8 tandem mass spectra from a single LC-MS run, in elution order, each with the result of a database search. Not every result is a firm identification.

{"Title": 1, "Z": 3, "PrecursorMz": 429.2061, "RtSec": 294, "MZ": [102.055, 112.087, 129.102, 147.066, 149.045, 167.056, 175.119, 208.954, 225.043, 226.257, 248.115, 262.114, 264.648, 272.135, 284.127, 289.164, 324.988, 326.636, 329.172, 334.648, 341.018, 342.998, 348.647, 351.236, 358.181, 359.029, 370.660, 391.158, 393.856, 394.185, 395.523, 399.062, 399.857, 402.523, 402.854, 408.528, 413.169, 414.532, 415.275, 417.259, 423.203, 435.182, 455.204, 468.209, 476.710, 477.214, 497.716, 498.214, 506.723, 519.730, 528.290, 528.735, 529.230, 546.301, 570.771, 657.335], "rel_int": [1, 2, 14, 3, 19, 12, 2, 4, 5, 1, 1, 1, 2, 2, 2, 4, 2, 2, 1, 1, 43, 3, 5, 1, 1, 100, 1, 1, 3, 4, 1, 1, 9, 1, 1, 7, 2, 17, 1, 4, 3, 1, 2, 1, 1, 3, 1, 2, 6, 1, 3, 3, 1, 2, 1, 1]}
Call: TKLTEEEKNR with a calcium ion in place of two protons (+37.947 Da); the site is not settled
How sure: 40%
Runners-up: none
Ion assignments:
imm. E	102.055
imm. R-NH3	112.087
y1	175.119
y4-H2O^2	264.648
y2-NH3	272.135
y2	289.164
b6^2	370.660
y9^3	395.523
y3	417.259
precursor-H2O^3	423.203
b7^2	435.182
y8-H2O^2	519.730
y4-H2O	528.290
y8^2	528.735
y4	546.301

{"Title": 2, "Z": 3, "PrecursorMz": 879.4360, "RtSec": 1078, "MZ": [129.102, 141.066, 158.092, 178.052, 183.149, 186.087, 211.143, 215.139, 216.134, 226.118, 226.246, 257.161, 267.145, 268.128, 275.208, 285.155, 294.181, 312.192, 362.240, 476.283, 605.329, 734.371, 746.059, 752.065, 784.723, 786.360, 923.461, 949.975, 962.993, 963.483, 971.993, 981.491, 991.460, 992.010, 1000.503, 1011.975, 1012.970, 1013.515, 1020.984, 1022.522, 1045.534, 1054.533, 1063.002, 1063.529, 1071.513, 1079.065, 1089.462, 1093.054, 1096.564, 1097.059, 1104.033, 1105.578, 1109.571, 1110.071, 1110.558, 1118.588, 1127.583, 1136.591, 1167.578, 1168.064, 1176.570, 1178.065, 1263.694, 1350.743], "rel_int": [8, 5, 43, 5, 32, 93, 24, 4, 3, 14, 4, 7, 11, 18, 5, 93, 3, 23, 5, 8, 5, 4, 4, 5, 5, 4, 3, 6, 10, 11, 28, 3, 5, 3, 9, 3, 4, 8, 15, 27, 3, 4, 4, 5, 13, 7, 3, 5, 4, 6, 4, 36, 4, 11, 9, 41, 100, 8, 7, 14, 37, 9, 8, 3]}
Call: NAVPITPTLNREQLS[Phospho]TSEENSKK
How sure: 40%
Runners-up: NAVPITPTLNREQLSTS[Phospho]EENSKK, 40%; NAVPITPTLNREQLST[Phospho]SEENSKK, 20%
Ion assignments for the leading candidate:
y1-H2O	129.102
a2	158.092
int. PI-CO	183.149
b2	186.087
int. PI	211.143
int. IT	215.139
int. SK	216.134
a3	257.161
b3-H2O	267.145
b3-NH3	268.128
y2	275.208
b3	285.155
int. PIT-H2O	294.181
int. PIT	312.192
y3	362.240
y4	476.283
y5	605.329
y6	734.371
y20^3	784.723
y16-H3PO4^2	923.461
y17-H3PO4^2	971.993
y9-H3PO4	991.460
y17-H2O^2	1011.975
y17^2	1020.984
y18-H3PO4^2	1022.522
y18-NH3^2	1063.002
y18^2	1071.513
y19-H3PO4^2	1079.065
y9	1089.462
y20-H3PO4^2	1127.583
y20-H2O^2	1167.578
y20-NH3^2	1168.064
y20^2	1176.570

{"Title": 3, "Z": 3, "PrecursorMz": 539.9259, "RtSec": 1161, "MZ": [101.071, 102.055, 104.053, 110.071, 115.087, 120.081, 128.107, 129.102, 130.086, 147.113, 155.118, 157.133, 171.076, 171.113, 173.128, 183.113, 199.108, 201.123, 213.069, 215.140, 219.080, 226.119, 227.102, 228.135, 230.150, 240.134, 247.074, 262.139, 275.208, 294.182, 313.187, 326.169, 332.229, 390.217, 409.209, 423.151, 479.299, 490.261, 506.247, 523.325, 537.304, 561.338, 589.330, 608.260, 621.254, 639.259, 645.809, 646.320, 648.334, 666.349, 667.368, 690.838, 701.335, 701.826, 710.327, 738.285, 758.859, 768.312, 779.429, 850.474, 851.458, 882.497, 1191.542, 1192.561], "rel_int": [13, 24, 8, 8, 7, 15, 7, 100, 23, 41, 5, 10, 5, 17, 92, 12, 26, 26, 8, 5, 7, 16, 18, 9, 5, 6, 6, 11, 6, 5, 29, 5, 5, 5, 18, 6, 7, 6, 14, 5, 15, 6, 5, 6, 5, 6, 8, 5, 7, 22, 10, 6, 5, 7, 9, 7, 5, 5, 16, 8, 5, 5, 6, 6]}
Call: TPEVD[Dehydrated]DEALEKFDK
How sure: 40%
Runners-up: TPEVDD[Dehydrated]EALEKFDK, 40%; TPEVDDE[Dehydrated]ALEKFDK, 5%
Ion assignments for the leading candidate:
imm. E	102.055
imm. F	120.081
y1-H2O	129.102
y1-NH3	130.086
y1	147.113
a2	171.113
b2	199.108
y2	262.139
int. PEV	326.169
y6^2	390.217
y3	409.209
y8^2	490.261
y13^3	506.247
y4	537.304
b6-H2O	621.254
b6	639.259
y11^2	645.809
y5-H2O	648.334
y5	666.349
y12-H2O^2	701.335
y12-NH3^2	701.826
y12^2	710.327
y13^2	758.859
b7	768.312
y6	779.429
y7	850.474
y10	1191.542
b11-NH3	1192.561

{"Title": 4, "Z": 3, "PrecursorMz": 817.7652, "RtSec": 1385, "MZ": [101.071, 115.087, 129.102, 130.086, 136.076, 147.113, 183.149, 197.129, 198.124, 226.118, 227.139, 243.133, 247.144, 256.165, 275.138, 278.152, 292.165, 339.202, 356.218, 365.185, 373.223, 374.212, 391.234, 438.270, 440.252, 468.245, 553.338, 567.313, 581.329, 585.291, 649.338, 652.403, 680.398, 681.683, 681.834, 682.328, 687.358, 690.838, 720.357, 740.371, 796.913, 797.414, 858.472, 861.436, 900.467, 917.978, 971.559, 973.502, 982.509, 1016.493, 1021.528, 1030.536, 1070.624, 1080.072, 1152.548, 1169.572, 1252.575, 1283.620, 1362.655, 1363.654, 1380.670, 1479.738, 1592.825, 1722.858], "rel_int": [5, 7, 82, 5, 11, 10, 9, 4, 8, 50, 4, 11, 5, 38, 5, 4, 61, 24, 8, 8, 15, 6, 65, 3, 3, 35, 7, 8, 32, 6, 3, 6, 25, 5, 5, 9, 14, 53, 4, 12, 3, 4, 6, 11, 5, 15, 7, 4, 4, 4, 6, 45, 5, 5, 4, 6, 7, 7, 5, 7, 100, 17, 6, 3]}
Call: YKVPQLEIVPN[Ammonia-loss]SAEERLHSMK
How sure: 70%
Runners-up: none
Ion assignments:
imm. Q	101.071
y1-H2O	129.102
y1-NH3	130.086
imm. Y	136.076
y1	147.113
b2-NH3	275.138
y2	278.152
b2	292.165
int. PQL	339.202
int. LEI	356.218
y3	365.185
b3-H2O	373.223
b3-NH3	374.212
b3	391.234
int. VPQL	438.270
int. PQLE	468.245
int. PQLEI	581.329
y10-H2O^2	585.291
int. PQLEIV	680.398
y12-H2O^2	682.328
y14^2	797.414
b7	858.472
y7	900.467
b8	971.559
y17-H2O^2	973.502
y17^2	982.509
b9	1070.624
y10-H2O	1169.572
y12-H2O	1363.654
y15	1722.858

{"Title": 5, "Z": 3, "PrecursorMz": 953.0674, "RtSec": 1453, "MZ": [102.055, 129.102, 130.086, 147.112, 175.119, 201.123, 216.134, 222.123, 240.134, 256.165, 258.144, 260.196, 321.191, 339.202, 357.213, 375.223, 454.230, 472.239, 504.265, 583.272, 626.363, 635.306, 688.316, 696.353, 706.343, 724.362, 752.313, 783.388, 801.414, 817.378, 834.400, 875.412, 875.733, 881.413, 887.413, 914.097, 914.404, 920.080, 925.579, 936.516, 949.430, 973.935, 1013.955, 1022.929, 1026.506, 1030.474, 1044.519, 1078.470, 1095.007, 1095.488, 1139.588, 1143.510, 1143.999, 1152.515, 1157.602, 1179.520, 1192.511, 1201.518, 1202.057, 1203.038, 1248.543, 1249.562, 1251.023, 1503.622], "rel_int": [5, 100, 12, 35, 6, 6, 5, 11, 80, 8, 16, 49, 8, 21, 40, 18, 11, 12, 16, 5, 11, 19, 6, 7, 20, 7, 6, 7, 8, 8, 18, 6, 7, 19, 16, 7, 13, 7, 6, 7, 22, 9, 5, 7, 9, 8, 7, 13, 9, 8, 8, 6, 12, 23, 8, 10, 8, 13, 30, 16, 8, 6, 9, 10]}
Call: EKVN[Deamidated]ELS[Phospho]KDIGSES[Phospho]TEDQAMEDIK with an M+1 precursor
How sure: 90%
Runners-up: none
Ion assignments:
a1	102.055
y1-H2O	129.102
y1-NH3	130.086
y1	147.112
b2-H2O	240.134
b2	258.144
y2	260.196
b3-H2O	339.202
b3	357.213
y3	375.223
b4-H2O	454.230
b4	472.239
y4	504.265
b5-H2O	583.272
y5	635.306
b6-H2O	696.353
y6	706.343
b7-H3PO4	783.388
y7-NH3	817.378
y7	834.400
y8	949.430
y18-H3PO4^2	1022.929
b9-H3PO4	1026.506
y9	1078.470
b10-H3PO4	1139.588
y10	1179.520
y11-H3PO4	1248.543
y22-H3PO4^2	1251.023

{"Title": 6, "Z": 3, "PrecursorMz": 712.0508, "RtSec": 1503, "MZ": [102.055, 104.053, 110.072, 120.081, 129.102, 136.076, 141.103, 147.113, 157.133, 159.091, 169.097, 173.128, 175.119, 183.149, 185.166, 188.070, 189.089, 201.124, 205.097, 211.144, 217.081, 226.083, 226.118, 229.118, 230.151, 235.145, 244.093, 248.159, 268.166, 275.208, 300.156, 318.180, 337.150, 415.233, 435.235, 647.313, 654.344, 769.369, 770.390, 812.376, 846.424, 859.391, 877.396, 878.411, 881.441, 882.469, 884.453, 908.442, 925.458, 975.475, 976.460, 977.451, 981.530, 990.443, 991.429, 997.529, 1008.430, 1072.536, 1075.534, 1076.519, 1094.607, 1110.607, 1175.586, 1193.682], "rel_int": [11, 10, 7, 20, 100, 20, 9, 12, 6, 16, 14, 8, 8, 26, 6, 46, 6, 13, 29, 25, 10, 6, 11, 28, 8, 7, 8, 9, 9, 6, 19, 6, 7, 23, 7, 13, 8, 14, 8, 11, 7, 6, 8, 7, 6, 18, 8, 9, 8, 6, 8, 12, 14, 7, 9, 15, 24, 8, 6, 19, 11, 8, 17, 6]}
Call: unidentified

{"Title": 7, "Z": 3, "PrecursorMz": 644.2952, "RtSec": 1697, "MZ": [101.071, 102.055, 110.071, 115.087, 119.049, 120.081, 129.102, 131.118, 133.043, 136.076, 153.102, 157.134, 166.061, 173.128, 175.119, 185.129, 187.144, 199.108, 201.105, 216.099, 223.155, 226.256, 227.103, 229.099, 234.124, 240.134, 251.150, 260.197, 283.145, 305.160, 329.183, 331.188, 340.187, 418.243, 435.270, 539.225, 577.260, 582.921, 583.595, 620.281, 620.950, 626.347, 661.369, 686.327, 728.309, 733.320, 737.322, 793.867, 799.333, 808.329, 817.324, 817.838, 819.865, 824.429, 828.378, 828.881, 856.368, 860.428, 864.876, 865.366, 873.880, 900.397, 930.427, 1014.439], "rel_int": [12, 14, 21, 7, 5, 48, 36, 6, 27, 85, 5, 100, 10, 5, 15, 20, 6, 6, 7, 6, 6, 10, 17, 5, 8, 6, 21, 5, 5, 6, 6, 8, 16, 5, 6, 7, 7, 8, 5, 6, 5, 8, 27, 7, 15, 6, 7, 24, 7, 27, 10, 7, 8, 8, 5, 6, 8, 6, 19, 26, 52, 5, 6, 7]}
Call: ALC[Carbamidomethyl]SEKLDQWLC[Carbamidomethyl]EKL with a calcium ion in place of two protons (+37.947 Da) (unlocalised)
How sure: 40%
Runners-up: none
Ion assignments:
imm. Q	101.071
imm. E	102.055
imm. C(cam)	133.043
a2	157.134
b2	185.129
y2	260.197
y13^3	582.921
y12^2	793.867
y13-H2O^2	864.876
y13-NH3^2	865.366
y13^2	873.880
b14^2	900.397
y14^2	930.427

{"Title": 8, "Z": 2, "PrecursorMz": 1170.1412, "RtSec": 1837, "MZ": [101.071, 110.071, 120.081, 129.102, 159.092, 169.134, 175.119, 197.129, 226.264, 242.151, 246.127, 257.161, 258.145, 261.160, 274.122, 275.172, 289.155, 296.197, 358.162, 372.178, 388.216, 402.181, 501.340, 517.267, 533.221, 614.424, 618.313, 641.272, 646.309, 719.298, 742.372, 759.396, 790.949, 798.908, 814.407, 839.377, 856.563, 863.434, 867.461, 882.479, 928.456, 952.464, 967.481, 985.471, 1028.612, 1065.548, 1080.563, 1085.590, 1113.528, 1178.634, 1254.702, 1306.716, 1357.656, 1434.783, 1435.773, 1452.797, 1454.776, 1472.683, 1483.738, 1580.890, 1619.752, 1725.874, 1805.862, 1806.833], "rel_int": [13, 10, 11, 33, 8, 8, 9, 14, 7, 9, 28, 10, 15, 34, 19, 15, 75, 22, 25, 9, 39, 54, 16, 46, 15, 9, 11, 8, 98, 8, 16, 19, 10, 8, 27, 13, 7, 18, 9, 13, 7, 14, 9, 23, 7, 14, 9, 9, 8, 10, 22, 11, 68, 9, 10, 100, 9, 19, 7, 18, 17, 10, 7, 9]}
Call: [Delta:H(2)C(2)]-VYVEELKPTPEGDLEILLQK
How sure: 90%
Runners-up: none
Ion assignments:
imm. Q	101.071
y1-H2O	129.102
int. LQ	242.151
y2-H2O	257.161
y2-NH3	258.145
a2	261.160
y2	275.172
b2	289.155
int. VEE	358.162
int. EEL	372.178
y4	501.340
b4	517.267
y5	614.424
a5	618.313
b5	646.309
b13^2	742.372
b6	759.396
y14^2	790.949
b14^2	798.908
y7	856.563
b15^2	863.434
y9	1028.612
b9	1085.590
y11	1254.702
y13-H2O	1434.783
y13-NH3	1435.773
y13	1452.797
b13	1483.738
y14	1580.890
b15	1725.874

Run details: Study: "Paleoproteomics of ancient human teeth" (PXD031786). Source organism: Homo sapiens. Metaproteomes of ancient human teeth from historic sites were characterised by shotgun proteomics to identify human and microbial proteins and their origins. Several teeth were each analysed as multiple sub-samples, using an iterative database search strategy. Sample conditions: material: ancient tooth. Digestion enzyme: trypsin. The spectra were recorded on Orbitrap Exploris 480.